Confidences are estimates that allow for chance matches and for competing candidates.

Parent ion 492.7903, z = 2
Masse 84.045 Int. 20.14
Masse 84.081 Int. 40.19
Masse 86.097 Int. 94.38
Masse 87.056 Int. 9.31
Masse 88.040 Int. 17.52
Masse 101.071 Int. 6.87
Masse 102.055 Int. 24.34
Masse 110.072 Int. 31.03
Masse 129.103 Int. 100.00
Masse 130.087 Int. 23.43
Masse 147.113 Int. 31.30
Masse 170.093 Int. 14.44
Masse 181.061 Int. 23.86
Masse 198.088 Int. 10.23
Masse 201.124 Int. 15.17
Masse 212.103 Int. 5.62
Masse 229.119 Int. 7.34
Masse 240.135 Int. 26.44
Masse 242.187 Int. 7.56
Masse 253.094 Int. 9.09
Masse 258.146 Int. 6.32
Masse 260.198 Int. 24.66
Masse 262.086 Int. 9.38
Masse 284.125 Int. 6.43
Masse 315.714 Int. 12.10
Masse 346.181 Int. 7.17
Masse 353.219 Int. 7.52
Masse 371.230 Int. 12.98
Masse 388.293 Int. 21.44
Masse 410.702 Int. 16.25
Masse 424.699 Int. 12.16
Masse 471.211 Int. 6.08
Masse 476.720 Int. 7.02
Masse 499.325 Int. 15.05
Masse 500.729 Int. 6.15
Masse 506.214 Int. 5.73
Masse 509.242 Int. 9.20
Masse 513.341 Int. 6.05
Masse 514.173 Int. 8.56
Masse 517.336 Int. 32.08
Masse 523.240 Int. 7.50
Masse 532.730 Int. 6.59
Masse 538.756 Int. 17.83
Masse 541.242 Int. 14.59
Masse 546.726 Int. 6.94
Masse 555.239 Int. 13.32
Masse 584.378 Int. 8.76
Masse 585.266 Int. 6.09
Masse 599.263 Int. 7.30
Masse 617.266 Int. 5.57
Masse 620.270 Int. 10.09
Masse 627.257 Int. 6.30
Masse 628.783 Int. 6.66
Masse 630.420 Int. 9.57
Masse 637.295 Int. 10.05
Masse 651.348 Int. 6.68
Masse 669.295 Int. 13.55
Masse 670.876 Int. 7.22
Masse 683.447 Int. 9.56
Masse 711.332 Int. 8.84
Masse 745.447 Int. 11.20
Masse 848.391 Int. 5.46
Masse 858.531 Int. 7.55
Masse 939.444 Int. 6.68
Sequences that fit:
* (pyro)-EKDLVGTLK (confidence 99%)
Modifications: cyclisation to pyroglutamate on the N-terminus; Molecular formula: C44H77N11O14; Calculated mass: 983.5651 Da; Mass error: +0.9 ppm; Matched intensity: 54%; Stretches of unproven order: E1-K2, V5-T7
Peaks accounted for: 129.103 y1-H2O, 86.097 L/I immonium, 84.081 K-NH3 immonium, 517.336 y5, 147.113 y1, 240.135 b2, 260.198 y2, 102.055 E immonium, 130.087 y1-NH3, 84.045 a1, 88.040 D immonium, 201.124 y4-NH3 2+, 499.325 y5-H2O, 371.230 internal LVGT, 315.714 y6 2+, 745.447 y7, 630.420 y6, 242.187 y2-H2O, 258.146 internal VGT

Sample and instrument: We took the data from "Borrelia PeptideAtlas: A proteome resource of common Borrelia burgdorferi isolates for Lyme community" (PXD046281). Origin (species): Borreliella burgdorferi. Cultured spirochetes; membrane proteins enriched by surface biotinylation, total proteome fractionated by high pH reversed-phase chromatography; tryptic digests analysed by LC-MS/MS (Q Exactive and other instruments). Sample conditions: run type: fraction series; strain: B31-5A4; extract: total proteome, high pH reversed-phase fractionation; fraction: fraction 2.